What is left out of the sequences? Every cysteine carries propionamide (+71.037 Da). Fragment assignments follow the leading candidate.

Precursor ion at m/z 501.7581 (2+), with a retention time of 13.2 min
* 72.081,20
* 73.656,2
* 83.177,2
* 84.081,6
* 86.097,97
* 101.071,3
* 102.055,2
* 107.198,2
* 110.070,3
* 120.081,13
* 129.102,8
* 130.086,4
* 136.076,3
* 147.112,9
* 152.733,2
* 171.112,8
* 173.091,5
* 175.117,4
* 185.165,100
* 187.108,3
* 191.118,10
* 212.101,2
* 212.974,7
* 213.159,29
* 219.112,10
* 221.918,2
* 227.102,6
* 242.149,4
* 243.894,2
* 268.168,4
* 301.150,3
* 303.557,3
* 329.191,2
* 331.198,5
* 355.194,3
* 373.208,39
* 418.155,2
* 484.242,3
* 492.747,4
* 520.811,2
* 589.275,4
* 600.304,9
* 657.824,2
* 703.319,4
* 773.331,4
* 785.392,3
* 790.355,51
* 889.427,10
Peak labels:
mz,ion
185.165,a2
86.097,imm(L/I)
790.355,y7
373.208,y3
213.159,b2
72.081,imm(V)
889.427,y8
147.112,y1
129.102,y1-H2O
84.081,imm(K-NH3)
227.102,int. PE
130.086,y1-NH3
589.275,y5
703.319,y6
492.747,parent-H2O++
773.331,y7-NH3
355.194,y3-H2O
187.108,int. VS
301.150,int. VSN
418.155,int. SNTD
102.055,imm(E)
Proposed peptide: IVSNTDPEK
Estimated confidence: confident, 99%
Modifications: none
Elemental formula: C42H71N11O17
Theoretical neutral mass: 1001.5029 Da
Intensity explained: 78%
From protein: Endoribonuclease LACTB2 (LACTB2, Q1LZ83)
Position in protein: 274-282
Precursor neutral mass: 1001.502 Da

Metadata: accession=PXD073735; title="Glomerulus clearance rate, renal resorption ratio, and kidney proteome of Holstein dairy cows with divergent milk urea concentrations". The sample under study is from Bos taurus. Conditions of this sample: strain: German Holstein; material: kidney cortex and medulla; medium: total mixed ration, 15% crude protein. Digestion of the proteins employed trypsin. MS instrument: Q Exactive HF.